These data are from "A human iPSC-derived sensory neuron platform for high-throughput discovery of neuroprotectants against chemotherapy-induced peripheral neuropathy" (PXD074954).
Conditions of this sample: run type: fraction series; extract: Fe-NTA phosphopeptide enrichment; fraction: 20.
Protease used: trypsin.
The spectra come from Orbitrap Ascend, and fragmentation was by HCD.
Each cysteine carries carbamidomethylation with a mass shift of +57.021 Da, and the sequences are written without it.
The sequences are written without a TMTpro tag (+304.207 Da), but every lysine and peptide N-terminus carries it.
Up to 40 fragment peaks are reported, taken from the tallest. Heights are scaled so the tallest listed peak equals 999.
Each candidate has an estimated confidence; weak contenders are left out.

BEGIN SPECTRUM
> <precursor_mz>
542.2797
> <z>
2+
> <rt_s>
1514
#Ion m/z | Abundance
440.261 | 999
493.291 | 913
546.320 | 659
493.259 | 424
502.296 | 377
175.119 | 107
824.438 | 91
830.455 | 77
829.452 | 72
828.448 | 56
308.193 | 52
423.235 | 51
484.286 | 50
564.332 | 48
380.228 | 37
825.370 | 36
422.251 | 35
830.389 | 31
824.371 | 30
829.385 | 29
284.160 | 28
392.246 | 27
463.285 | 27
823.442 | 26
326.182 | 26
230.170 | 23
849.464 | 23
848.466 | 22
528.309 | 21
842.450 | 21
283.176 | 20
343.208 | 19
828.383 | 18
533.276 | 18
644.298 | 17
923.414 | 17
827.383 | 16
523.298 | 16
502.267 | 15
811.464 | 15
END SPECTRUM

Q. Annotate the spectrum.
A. y1 +R 175.12, y3 +PA 343.21, y4 +P 440.26, b1 +S 392.25, b2 +A 463.29, b3 +T[Phospho] 644.30, y3-NH3 326.18, y4-H2O 422.25, y4-NH3 423.24, y5-H3PO4 523.30, b3-H3PO4 546.32, b6-H3PO4 811.46, p-H3PO4(2+) 493.29, p-H2O(2+) 533.28

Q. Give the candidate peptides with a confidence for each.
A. SAT[Phospho]PPAR (very likely, 95%)

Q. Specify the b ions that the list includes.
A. b1, b2 and b3.

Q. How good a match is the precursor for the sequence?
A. We calculate m/z 542.2796, so the error is +0.2 ppm.

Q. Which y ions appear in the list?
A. y1, y3 and y4.

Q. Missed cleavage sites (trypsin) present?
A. No missed sites.